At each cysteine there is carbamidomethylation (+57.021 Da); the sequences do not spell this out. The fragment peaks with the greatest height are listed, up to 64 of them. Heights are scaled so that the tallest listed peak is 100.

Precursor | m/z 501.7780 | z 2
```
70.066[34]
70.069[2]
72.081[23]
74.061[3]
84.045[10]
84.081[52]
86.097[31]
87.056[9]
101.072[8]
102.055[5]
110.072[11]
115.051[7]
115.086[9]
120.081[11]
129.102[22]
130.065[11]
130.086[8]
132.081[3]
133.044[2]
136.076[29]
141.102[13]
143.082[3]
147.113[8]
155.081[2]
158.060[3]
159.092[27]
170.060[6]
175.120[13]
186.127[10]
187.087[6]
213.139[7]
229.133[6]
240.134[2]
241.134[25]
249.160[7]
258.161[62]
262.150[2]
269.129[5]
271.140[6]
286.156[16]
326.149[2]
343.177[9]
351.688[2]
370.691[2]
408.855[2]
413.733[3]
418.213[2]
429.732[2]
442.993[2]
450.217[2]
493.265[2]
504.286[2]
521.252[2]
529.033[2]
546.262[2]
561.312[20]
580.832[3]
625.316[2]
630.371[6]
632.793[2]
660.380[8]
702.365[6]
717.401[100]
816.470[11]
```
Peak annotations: y1 +R at 175.120, y2 +S at 262.150, y3 +K(gg) at 504.286, y4 +G at 561.312, y5 +V at 660.380, y6 +G at 717.401, y7 +V at 816.470, b2 +WV at 286.156, b3 +G at 343.177, a2 at 258.161, precursor-NH3++ at 493.265, immonium V at 72.081, immonium W at 159.092
Peptide matches:
1. WVGVGK(gg)SR - very high
Elemental formula: C44H71N15O12
Monoisotopic mass: 1001.5407 Da
Error: +0.8 ppm
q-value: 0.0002
From protein: Adenylosuccinate synthetase isozyme 1 (Adss1, P28650)
Species: Mus musculus
Observed mass: 1001.541 Da

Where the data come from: The material is from Mus musculus. Sample conditions: material: macrophages; treatment: interleukin-4; extract: K-ε-GG ubiquitin remnant peptide enrichment. Digestion was done with trypsin. The instrument in this experiment was Q Exactive; ions were fragmented by HCD.